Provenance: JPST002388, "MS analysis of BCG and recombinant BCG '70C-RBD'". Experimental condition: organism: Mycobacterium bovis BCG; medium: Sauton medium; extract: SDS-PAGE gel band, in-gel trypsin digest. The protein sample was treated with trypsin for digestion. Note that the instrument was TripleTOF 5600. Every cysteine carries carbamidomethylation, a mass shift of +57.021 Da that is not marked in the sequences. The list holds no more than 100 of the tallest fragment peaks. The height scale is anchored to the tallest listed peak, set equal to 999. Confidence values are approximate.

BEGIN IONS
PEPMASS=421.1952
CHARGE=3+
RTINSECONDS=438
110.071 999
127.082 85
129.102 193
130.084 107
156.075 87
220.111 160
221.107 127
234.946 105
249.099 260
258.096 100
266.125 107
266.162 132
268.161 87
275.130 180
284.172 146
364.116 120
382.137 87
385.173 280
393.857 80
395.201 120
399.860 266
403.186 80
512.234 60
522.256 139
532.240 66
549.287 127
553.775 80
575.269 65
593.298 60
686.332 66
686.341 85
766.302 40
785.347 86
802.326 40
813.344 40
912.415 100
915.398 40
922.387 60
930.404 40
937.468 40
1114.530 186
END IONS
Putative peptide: M(ox)AIDEHHQHK 0.99
Mods: oxidation on M1
Molecular formula: C52H80N18O17S
Precursor mass error: -2.5 ppm
Intensity explained: 52%
Bond coverage: 6 of 9
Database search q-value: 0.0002
Order taken from the database: D4-E5, H7-Q8, H9-K10
Matched peaks: 110.071 Imm-H; 129.102 y1-H2O; 130.084 y1-NH3; 266.162 y2-H2O; 284.172 y2; 382.137 internal-DEH; 395.201 y3-NH3; 399.860 parent-CH4SO+++; 512.234 b5-CH4SO; 522.256 y8++; 549.287 y4; 686.341 y5; 912.415 y7-H2O; 930.404 y7; 1114.530 y9